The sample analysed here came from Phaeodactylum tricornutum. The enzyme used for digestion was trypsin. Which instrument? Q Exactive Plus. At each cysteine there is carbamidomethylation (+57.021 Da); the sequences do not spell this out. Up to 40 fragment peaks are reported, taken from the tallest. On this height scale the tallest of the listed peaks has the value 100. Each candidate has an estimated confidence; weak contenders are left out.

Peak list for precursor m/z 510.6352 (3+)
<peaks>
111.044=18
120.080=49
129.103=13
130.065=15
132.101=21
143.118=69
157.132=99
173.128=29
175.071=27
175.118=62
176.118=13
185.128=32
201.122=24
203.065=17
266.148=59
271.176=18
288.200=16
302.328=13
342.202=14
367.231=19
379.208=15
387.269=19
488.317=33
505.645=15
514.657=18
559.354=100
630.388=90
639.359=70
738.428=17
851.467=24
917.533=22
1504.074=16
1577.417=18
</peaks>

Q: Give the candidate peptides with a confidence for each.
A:
1. ALLDSISSLAATVLR [99%]

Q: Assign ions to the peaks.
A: 559.354: y5, 157.132: a2, 630.388: y6, 175.118: y1, 488.317: y4, 185.128: b2, 173.128: internal SI-CO, 175.071: internal SS, 201.122: internal SI, 917.533: y9, 387.269: y3, 271.176: y2-NH3, 203.065: internal DS, 288.200: y2, 342.202: internal LLD

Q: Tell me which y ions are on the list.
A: y1, y2, y3, y4, y5, y6 and y9.

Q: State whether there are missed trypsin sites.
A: Missed sites: 0.

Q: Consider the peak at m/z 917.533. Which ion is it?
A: You are looking at y9 at m/z 917.533, which corresponds to the last 9 residues (SSLAATVLR), charge 1+.

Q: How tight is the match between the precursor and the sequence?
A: Expected m/z 510.6348; deviation +0.9 ppm.